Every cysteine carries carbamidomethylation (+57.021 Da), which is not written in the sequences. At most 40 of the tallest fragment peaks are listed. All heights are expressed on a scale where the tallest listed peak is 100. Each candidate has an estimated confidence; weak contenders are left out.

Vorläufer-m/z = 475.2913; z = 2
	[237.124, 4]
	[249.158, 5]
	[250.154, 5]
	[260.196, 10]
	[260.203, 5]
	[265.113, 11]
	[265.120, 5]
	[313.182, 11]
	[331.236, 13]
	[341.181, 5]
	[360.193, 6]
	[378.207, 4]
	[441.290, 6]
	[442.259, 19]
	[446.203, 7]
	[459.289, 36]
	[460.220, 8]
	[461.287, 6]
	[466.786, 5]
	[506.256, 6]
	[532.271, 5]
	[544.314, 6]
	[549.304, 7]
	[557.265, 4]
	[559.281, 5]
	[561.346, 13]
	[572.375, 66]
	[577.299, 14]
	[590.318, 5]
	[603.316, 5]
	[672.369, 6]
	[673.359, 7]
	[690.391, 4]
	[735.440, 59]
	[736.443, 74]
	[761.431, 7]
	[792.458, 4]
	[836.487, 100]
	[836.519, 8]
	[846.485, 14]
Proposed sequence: ITYLQALK
Match confidence: almost certain, 99%
Modified residues: none; Monoisotopic mass: 948.5644 Da; Bonds covered: 6 of 7; Protein: Undecaprenyl-diphosphatase (uppP, Q9RB37); Residues: 133-140; Species: Flavobacterium johnsoniae; Residues the ladder does not order: L7-K8
What each peak is: 237.12 [int. TY-CO], 260.20 [y2], 265.12 [int. TY], 331.24 [y3], 360.19 [b3-H2O], 378.21 [b3], 442.26 [y4-NH3], 459.29 [y4], 572.38 [y5], 672.37 [b6-H2O], 673.36 [b6-NH3], 690.39 [b6], 735.44 [y6], 836.49 [y7]

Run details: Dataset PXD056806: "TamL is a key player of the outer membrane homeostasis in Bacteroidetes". In terms of species, the sample is from Flavobacterium johnsoniae. Sample details: medium: CYE medium. Digest: trypsin. Spectra were acquired on timsTOF Pro.